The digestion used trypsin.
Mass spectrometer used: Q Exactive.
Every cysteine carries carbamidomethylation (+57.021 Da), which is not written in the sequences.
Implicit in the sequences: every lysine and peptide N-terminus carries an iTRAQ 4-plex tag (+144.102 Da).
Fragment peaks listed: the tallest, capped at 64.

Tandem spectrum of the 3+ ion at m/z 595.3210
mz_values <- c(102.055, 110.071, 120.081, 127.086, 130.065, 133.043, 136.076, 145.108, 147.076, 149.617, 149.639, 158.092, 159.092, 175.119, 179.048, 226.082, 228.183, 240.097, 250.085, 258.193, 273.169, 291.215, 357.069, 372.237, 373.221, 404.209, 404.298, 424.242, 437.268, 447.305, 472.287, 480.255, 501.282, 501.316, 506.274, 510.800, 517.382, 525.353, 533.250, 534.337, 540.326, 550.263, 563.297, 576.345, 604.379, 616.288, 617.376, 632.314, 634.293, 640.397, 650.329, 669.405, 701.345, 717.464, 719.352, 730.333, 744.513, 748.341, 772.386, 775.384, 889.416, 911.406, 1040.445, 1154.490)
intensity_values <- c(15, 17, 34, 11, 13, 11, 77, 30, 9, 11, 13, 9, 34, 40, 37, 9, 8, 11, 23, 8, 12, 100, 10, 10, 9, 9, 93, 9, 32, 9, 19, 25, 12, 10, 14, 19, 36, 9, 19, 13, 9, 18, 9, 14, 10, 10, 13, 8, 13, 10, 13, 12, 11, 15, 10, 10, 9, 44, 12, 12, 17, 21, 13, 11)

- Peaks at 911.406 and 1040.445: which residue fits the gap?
  The gap amounts to 129.039; the matching residue is glutamate (E) at residue mass 129.043.

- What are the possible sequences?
  QMETNYENLILK 0.99

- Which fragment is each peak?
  [(291.22, "y1"), (404.30, "y2"), (517.38, "y3"), (744.51, "y5"), (273.17, "b1"), (404.21, "b2"), (533.25, "b3"), (634.29, "b4"), (748.34, "b5"), (911.41, "b6"), (1040.45, "b7"), (1154.49, "b8"), (616.29, "b4-H2O"), (730.33, "b5-H2O"), (102.06, "immonium E"), (136.08, "immonium Y"), (145.11, "whole tag")]